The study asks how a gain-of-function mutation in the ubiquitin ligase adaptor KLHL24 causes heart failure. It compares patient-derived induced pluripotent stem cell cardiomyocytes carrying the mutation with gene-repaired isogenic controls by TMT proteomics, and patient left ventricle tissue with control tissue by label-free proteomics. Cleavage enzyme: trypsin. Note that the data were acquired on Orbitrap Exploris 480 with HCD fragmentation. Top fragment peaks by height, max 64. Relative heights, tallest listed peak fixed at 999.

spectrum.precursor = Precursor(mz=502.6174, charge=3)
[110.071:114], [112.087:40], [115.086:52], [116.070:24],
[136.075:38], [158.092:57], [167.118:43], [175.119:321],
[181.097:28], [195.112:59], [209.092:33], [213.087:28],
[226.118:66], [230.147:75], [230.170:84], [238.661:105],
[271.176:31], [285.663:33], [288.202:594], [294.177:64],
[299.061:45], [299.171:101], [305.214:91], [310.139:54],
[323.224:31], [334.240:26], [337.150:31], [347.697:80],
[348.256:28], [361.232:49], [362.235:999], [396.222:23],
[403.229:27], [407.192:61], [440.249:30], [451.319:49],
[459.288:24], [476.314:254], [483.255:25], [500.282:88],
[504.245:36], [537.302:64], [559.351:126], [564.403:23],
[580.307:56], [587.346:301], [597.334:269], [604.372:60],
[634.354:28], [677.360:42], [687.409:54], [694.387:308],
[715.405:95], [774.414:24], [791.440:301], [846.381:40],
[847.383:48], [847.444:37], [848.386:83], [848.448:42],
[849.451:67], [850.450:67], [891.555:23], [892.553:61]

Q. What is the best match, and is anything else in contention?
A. [+304.2071]-GPQQPPPPDLR
Confidence: 99%
Lower-ranked matches: none

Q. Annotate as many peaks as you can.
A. 112.087 (Imm-R-NH3) | 158.092 (y1-NH3) | 167.118 (int. PP-CO) | 175.119 (y1) | 195.112 (int. PP) | 213.087 (int. PD) | 226.118 (int. PQ) | 271.176 (y2-NH3) | 288.202 (y2) | 299.171 (y5++) | 305.214 (intact tag) | 310.139 (int. PPD) | 334.240 (a1) | 347.697 (y6++) | 362.235 (b1) | 396.222 (y7++) | 403.229 (y3) | 407.192 (int. PPPD) | 459.288 (b2) | 483.255 (y4-NH3) | 500.282 (y4) | 504.245 (int. PPPPD) | 559.351 (a3) | 580.307 (y5-NH3) | 587.346 (b3) | 597.334 (y5) | 677.360 (y6-NH3) | 687.409 (a4) | 694.387 (y6) | 715.405 (b4) | 774.414 (y7-NH3) | 791.440 (y7)

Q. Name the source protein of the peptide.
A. Growth/differentiation factor 6 (GDF6, Q6KF10), residues 251 to 261.